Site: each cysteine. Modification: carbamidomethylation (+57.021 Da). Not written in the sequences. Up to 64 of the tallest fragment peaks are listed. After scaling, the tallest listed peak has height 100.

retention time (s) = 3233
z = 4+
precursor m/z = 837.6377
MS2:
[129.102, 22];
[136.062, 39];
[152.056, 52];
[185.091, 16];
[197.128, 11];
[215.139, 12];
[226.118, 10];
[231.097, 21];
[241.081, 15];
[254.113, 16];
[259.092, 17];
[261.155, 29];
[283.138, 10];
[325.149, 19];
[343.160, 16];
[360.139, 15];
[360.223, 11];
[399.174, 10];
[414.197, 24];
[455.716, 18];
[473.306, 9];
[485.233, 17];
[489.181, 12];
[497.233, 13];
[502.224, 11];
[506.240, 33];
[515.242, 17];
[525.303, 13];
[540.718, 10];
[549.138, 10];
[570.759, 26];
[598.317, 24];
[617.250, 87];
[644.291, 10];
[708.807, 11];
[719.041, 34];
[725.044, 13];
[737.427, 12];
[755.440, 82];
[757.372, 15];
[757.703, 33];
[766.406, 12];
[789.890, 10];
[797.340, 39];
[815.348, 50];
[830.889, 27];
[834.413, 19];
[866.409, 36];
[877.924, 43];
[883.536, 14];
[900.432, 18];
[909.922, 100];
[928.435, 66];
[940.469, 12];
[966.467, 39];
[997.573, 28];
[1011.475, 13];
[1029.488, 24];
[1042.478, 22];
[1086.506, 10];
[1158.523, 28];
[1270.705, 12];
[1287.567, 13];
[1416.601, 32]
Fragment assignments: y(2) +NK 261.16, y(3) +V 360.22, y(4) +L 473.31, y(7) +PGQ 755.44, y(8) +K 883.54, y(9) +N 997.57, y(12) +SSV 1270.71, y(13)^2 +Y[+79.9663] 757.37, y(14)^2 +M[+15.9949] 830.89, y(15)^2 +A 866.41, y(16)^2 +S 909.92, y(17)^2 +I 966.47, b(4) 502.22, b(5) +D 617.25, b(7) +PT 815.35, b(8) +L 928.44, b(9) +T 1029.49, b(9)^2 515.24, b(10) +E 1158.52, b(11) +E 1287.57, b(11)^2 644.29, b(12) +E 1416.60, b(12)^2 708.81, y(1)-18 129.10, y(15)-64^2 834.41, y(16)-64^2 877.92, y(19)-18^2 1086.51, b(7)-18 797.34, b(7)-18^2 399.17, b(8)-18^2 455.72, b(9)-18 1011.48, b(9)-18^2 506.24, b(10)-18^2 570.76, internal TL-18 197.13, internal TL 215.14, internal TE 231.10, internal EE-18 241.08, internal EE 259.09, internal PGQ 283.14, internal TEE 360.14, internal TEEE 489.18, internal SAM[+15.9949]Y[+79.9663] 549.14
ID: SREEDPTLTEEEISAM[+15.9949]Y[+79.9663]SSVNKPGQLVNK
Certainty: 0.98
Modified residues: oxidation on M16 and phosphorylation on Y17; Molecular formula: C137H224N37O56PS; Calculated mass: 3346.5276 Da; Mass error: -1.8 ppm; Matched intensity: 72%; Bonds covered: 19 of 28; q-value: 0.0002; Protein match: Phosphoprotein associated with glycosphingolipid-enriched microdomains 1 (PAG1, Q9NWQ8); Location: 301-329; Measured neutral mass: 3346.522 Da

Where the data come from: Taxon: Homo sapiens. Sample conditions: material: cancer cell line. The proteins had been digested by trypsin. The data come from Q Exactive Plus.